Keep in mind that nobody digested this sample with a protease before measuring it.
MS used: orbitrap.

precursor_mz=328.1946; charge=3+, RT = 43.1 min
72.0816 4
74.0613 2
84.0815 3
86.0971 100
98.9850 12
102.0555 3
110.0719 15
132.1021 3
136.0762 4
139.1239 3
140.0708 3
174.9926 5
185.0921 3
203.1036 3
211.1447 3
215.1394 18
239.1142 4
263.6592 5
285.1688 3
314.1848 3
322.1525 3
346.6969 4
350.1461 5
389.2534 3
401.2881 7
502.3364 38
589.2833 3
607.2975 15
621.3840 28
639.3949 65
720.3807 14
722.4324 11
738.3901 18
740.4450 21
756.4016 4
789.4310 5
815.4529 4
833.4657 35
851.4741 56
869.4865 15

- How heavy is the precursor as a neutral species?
  Multiplying (m/z − 1.00728) by 3 gives a neutral mass of 981.562 Da.

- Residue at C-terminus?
  L/I (leucine or isoleucine).

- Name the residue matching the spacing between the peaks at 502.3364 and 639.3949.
  The gap amounts to 137.0585; the matching residue is histidine (H) at residue mass 137.0589.

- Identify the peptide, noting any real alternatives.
  LETHTRLI
Conf.: near certain, 99%

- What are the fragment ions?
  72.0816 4 none
74.0613 2 immonium T
84.0815 3 none
86.0971 100 immonium L/I
98.9850 12 none
102.0555 3 immonium E
110.0719 15 immonium H
132.1021 3 y1
136.0762 4 none
139.1239 3 none
140.0708 3 none
174.9926 5 none
185.0921 3 none
203.1036 3 none
211.1447 3 none
215.1394 18 a2
239.1142 4 TH internal
263.6592 5 none
285.1688 3 none
314.1848 3 none
322.1525 3 none
346.6969 4 none
350.1461 5 none
389.2534 3 none
401.2881 7 y3
502.3364 38 y4
589.2833 3 none
607.2975 15 none
621.3840 28 y5-H2O
639.3949 65 y5
720.3807 14 b6-H2O
722.4324 11 y6-H2O
738.3901 18 b6
740.4450 21 y6
756.4016 4 none
789.4310 5 none
815.4529 4 none
833.4657 35 b7-H2O
851.4741 56 b7
869.4865 15 y7